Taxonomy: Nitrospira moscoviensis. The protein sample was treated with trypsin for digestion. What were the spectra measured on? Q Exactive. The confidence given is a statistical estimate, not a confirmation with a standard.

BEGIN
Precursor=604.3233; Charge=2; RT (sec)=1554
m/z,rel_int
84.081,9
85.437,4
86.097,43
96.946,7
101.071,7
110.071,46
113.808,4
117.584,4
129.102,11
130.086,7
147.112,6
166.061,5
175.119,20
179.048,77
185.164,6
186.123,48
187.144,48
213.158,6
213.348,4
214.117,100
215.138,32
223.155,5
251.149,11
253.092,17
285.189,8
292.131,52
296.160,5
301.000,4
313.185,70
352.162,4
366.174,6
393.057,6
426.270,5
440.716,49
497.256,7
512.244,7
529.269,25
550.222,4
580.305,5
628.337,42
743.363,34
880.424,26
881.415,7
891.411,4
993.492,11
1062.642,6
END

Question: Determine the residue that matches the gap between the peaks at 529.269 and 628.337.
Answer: With a residue mass of 99.068, valine (V) matches the gap of 99.068.

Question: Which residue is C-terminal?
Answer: R, that is, arginine.

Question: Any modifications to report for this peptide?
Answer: Modifications to report: none.

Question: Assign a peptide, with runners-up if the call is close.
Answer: TIIHDVPQER (99%)

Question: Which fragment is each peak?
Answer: [(86.10, "imm. L/I"), (101.07, "imm. Q"), (110.07, "imm. H"), (175.12, "y1"), (187.14, "a2"), (215.14, "b2"), (223.16, "int. IH-CO"), (251.15, "int. IH"), (253.09, "int. HD"), (352.16, "int. HDV"), (366.17, "int. IHD"), (440.72, "y7++"), (497.26, "y8++"), (512.24, "y4-NH3"), (529.27, "y4"), (580.31, "b5"), (628.34, "y5"), (743.36, "y6"), (880.42, "y7")]

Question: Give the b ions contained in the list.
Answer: b2 and b5.

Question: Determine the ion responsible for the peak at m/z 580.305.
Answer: The peak at m/z 580.305 is the ion b5, which here means the first 5 residues (TIIHD), charge 1+.

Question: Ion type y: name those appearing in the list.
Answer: y1, y4, y5, y6, y7 and y8.

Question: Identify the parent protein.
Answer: Glycoside hydrolase, family 57 (NITMOv2_3743, A0A0K2GH10), residues 365 to 374.